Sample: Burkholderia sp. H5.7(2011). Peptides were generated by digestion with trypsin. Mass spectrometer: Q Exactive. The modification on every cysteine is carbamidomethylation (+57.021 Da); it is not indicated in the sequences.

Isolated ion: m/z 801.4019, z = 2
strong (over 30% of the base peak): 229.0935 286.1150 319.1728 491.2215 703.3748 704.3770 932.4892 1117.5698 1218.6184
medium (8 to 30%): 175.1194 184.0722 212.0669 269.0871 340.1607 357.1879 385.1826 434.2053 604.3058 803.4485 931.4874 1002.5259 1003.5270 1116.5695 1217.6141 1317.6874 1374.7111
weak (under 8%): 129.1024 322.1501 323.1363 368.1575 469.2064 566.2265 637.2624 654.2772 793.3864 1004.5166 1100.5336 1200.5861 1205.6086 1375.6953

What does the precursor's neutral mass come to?
Neutral mass = 2 × (m/z − 1.00728) = 1600.789 Da.

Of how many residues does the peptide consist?
Residues: 16.

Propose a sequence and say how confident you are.
#1 NNGVTNAEVVLGDGSR - 99%

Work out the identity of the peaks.
| m/z | ion |
|---|---|
| 175.1194 | y1 |
| 319.1728 | y3 |
| 491.2215 | y5 |
| 604.3058 | y6 |
| 703.3748 | y7 |
| 931.4874 | y9 |
| 1002.5259 | y10 |
| 1116.5695 | y11 |
| 1217.6141 | y12 |
| 229.0935 | b2 |
| 286.1150 | b3 |
| 385.1826 | b4 |
| 1200.5861 | y12-NH3 |
| 212.0669 | b2-NH3 |
| 269.0871 | b3-NH3 |
| 368.1575 | b4-NH3 |
| 469.2064 | b5-NH3 |
| 357.1879 | a4 |

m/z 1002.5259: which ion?
Peak at m/z 1002.5259, assigned y10: the last 10 residues (AEVVLGDGSR), charge 1+.

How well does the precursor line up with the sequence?
The expected m/z is 801.3975, making the error +5.5 ppm.

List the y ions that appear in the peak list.
y1, y3, y5, y6, y7, y9, y10, y11 and y12.